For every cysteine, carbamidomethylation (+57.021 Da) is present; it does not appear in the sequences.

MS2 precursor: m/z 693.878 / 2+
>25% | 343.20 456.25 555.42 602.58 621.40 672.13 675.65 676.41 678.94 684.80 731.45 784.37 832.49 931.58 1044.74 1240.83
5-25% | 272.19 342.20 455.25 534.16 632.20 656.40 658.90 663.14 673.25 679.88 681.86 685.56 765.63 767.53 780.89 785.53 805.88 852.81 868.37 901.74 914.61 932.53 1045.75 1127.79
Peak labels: 272.19 = b_2; 343.20 = b_3; 456.25 = b_4; 555.42 = b_5; 602.58 = y_5; 656.40 = b_6; 684.80 = precursor-H2O^2+; 731.45 = y_6; 767.53 = b_7-H2O; 832.49 = y_7; 914.61 = y_8-NH3; 931.58 = y_8; 932.53 = y_8 M+1; 1044.74 = y_9; 1045.75 = y_9 M+1; 1240.83 = b_11
Peptide call: [Carbamyl]-DIAIVTENEVIK (0.85); none of these (0.15)
Modified residues: carbamylation on the N-terminus
Monoisotopic mass: 1385.7402 Da
Share of listed intensity explained: 51%
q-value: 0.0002
Protein match: N-acetylglucosamine-6-phosphate deacetylase (nagA, O34450)
Neutral mass: 1385.741 Da
Order not fixed by the main ion series: D1-I2, N8-I11

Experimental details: In terms of species, the sample is from Bacillus subtilis subsp. subtilis str. 168. Proteolysis: trypsin. Fragmentation was carried out by CID. Expect fragment mass errors of up to 0.5 m/z.